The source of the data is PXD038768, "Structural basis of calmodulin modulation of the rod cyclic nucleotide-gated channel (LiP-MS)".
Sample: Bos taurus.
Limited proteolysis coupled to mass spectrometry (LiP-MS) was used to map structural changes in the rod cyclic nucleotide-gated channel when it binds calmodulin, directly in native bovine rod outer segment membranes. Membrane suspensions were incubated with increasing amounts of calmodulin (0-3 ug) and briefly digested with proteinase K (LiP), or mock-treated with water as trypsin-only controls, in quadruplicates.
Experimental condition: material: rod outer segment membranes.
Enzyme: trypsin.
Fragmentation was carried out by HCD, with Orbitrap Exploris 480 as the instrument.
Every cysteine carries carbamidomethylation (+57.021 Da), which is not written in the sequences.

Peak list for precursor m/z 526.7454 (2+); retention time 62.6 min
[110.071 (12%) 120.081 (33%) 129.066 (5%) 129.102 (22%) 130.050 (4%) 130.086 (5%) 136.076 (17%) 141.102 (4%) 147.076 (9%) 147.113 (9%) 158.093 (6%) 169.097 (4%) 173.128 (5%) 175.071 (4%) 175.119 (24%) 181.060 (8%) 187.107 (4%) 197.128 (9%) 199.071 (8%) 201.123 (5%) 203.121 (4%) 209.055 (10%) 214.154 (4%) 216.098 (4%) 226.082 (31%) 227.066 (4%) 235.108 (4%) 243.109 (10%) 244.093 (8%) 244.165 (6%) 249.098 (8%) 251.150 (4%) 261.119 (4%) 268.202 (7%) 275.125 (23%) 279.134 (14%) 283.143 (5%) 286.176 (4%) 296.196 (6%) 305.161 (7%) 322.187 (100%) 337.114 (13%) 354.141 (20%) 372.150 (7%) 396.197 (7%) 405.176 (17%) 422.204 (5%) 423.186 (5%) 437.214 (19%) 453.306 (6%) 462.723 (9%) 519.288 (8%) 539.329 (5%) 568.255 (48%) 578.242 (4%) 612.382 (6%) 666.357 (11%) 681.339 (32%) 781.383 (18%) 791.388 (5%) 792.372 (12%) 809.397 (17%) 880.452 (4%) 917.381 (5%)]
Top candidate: ENQIMDFR (confidence 99%)
Mods: none | Theoretical neutral mass: 1051.4757 Da | Error: +0.5 ppm | Explained intensity: 53% | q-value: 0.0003 | From protein: Glutathione S-transferase (GSTM3, Q2KIV8) | Residues: 105-112 | Taxon: Bos taurus | Peptide ends: one end was not made by the enzyme | Residues whose order the peaks leave open: E1-N2
Peaks accounted for: 175.119 y1+; 322.187 y2+; 437.214 y3+; 568.255 y4+; 681.339 y5+; 809.397 y6+; 244.093 b2+; 372.150 b3+; 158.093 y1-NH3+; 305.161 y2-NH3+; 791.388 y6-H2O+; 792.372 y6-NH3+; 396.197 y6-H2O++; 226.082 b2-H2O+; 227.066 b2-NH3+; 354.141 b3-H2O+; 216.098 a2+; 243.109 int. NQ; 120.081 Imm-F